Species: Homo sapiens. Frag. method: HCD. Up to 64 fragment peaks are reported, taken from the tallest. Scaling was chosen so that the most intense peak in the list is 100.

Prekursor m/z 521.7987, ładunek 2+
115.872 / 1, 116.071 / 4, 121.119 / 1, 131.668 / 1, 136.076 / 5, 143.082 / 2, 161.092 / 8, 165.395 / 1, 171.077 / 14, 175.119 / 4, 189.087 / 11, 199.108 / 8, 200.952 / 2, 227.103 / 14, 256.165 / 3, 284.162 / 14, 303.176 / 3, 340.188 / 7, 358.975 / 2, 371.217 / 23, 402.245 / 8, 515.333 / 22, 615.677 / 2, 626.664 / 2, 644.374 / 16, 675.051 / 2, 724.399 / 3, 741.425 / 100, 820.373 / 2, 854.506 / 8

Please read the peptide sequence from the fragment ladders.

The 2+ precursor at m/z 521.7987 corresponds to a neutral mass of 1041.583 Da.

y fragments, read from the C-terminus, starting with one water and one proton (19.018):
y1 175.119: +156.101 = R
y2 303.176: +128.057 = Q
y3 402.245: +99.069 = V
y4 515.333: +113.088 = L/I
y5 644.374: +129.041 = E
y6 741.425: +97.051 = P
y7 854.506: +113.081 = L/I
Subtract the last y ion from the whole peptide (MH+): 188.08 = a gap (could be S + T, in either order)

Putting the steps together: [gap 188.08]LPELVQR. This is not a full sequence. L = Leu or Ile.

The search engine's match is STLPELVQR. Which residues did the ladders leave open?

188.08 Da is ST, whose residues add up to 188.080.
Calculated mass 1041.582 Da; observed 1041.583 Da.

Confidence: secure
Peak labels: {"161.092": "a2", "171.077": "b2-H2O", "175.119": "y1", "189.087": "b2", "199.108": "int(PE-CO)", "227.103": "int(PE)", "284.162": "b3-H2O", "303.176": "y2", "340.188": "int(LPE)", "371.217": "y6++", "402.245": "y3", "515.333": "y4", "644.374": "y5", "724.399": "y6-NH3", "741.425": "y6", "854.506": "y7"}